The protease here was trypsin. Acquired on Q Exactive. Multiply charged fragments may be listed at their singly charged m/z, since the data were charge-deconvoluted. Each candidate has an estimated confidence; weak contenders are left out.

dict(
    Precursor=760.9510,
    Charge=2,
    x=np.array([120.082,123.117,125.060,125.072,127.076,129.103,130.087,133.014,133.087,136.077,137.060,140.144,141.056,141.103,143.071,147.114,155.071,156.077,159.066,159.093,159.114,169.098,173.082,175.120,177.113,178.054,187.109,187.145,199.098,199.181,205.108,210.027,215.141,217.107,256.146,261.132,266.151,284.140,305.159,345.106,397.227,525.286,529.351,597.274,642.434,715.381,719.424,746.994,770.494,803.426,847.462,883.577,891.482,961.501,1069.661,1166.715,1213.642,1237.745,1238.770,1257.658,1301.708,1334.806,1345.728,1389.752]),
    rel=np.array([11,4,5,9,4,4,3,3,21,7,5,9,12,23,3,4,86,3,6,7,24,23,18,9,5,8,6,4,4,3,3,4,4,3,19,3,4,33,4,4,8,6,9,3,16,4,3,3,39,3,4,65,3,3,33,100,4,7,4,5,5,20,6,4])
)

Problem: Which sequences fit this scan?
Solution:
  SVPAPWLQIQLLR 0.99

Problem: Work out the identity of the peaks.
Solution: 159.093: imm W | 159.114: a2 | 169.098: b2-18 | 175.120: y1 | 187.109: b2 | 256.146: PW-28 internal | 266.151: b3-18 | 284.140: PW internal | 397.227: PWL internal | 525.286: PWLQ internal | 529.351: y4 | 642.434: y5 | 770.494: y6 | 883.577: y7 | 1069.661: y8 | 1166.715: y9 | 1237.745: y10 | 1334.806: y11

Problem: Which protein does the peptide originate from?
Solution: AP-4 complex subunit epsilon-1 (AP4E1, Q9UPM8), residues 267 to 279.

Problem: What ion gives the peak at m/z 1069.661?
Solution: m/z 1069.661, ion y8, the last 8 residues (WLQIQLLR), charge 1+.

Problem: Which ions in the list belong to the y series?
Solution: y1, y4, y5, y6, y7, y8, y9, y10 and y11.

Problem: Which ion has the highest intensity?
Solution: m/z 1166.715, ion y9, the last 9 residues (PWLQIQLLR), charge 1+.